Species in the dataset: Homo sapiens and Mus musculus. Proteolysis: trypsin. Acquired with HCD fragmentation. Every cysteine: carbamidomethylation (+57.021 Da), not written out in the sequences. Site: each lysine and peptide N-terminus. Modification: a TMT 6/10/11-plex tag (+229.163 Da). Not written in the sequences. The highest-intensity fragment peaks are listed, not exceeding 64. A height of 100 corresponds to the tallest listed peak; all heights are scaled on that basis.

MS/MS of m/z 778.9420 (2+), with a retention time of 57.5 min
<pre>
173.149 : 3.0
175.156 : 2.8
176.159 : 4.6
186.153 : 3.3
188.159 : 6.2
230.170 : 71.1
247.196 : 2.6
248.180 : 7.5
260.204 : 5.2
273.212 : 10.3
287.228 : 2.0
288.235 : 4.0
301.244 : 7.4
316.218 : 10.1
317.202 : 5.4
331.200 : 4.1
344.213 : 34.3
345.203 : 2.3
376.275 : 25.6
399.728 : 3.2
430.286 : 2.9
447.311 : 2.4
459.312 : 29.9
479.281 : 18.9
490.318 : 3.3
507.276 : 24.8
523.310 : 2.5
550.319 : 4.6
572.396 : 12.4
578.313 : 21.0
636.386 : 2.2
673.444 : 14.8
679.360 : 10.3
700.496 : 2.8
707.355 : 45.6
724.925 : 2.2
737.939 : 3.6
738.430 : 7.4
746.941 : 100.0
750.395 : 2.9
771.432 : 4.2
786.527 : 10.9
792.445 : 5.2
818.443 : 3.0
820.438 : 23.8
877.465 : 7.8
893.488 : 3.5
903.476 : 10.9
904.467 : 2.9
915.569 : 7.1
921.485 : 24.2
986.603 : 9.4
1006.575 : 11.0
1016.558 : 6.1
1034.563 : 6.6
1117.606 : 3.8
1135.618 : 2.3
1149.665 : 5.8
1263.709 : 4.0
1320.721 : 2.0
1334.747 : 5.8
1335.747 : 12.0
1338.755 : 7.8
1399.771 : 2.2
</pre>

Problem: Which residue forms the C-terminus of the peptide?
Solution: Lysine (K).

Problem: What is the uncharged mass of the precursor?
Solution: 1555.869 Da, i.e. (m/z − 1.00728) × 2.

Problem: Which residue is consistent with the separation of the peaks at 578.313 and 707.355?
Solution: Difference 129.042, in line with glutamate (E) (residue mass 129.043).

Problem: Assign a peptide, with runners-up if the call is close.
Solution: NYAELTIM[Oxidation]K [almost certain, 99%]

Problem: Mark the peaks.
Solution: 230.170 tag ion, 316.218 a1, 344.213 b1, 376.275 y1, 459.312 y2-CH4SO, 479.281 a2, 507.276 b2, 523.310 y2, 550.319 a3, 572.396 y3-CH4SO, 578.313 b3, 673.444 y4-CH4SO, 679.360 a4, 707.355 b4, 746.941 precursor-CH4SO 2+, 786.527 y5-CH4SO, 792.445 a5, 820.438 b5, 893.488 a6, 903.476 b6-H2O, 904.467 b6-NH3, 915.569 y6-CH4SO, 921.485 b6, 986.603 y7-CH4SO, 1006.575 a7, 1016.558 b7-H2O, 1034.563 b7, 1117.606 b8-CH4SO, 1149.665 y8-CH4SO

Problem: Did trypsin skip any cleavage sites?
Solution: No missed cleavages.

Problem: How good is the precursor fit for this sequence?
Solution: m/z calculated: 778.9416. Resulting error: +0.6 ppm.

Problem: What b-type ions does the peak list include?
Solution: b1, b2, b3, b4, b5, b6 and b7.

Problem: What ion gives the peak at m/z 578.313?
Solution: The ion observed at m/z 578.313 is b3. It represents the first 3 residues (NYA), charge 1+.